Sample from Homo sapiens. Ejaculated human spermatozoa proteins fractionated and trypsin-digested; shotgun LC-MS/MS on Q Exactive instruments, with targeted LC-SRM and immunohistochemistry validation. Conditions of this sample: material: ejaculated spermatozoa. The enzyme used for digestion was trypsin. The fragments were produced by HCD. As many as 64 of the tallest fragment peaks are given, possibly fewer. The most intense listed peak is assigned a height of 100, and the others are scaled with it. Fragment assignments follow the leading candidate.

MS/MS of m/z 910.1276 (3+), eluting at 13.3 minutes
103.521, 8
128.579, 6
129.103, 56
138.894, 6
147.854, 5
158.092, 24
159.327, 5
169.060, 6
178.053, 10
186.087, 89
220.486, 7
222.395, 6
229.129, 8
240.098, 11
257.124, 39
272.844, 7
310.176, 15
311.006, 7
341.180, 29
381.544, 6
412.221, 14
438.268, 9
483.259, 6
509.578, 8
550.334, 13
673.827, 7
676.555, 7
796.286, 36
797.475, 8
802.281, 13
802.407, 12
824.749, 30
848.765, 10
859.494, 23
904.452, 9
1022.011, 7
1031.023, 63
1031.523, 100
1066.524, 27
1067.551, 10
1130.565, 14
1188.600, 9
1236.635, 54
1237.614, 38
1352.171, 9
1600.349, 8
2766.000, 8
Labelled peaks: 310.176 = y2+, 438.268 = y3+, 859.494 = y7+, 1031.023 = y20++, 1066.524 = y21++, 1130.565 = y22++, 1236.635 = y24++, 824.749 = y24+++, 186.087 = b2+, 257.124 = b3+, 1237.614 = b13+, 129.103 = y1-H2O+, 1022.011 = y20-H2O++, 169.060 = b2-NH3+, 240.098 = b3-NH3+, 158.092 = a2+, 229.129 = a3+, 904.452 = precursor-NH3+++, 341.180 = int(PDK), 412.221 = int(APDK), 550.334 = int(PPNLK), 1031.523 = y20++ isotope
Top hit: NAAPDKAPGSGDRVSGSSQSPPNLKYK
Confidence: fairly confident, 90%
Lower-ranked matches: none close
Modifications: none; Formula: C115H186N36O41; Protein match: A-kinase anchor protein 3 (AKAP3, O75969); Taxon: Homo sapiens; Measured neutral mass: 2727.361 Da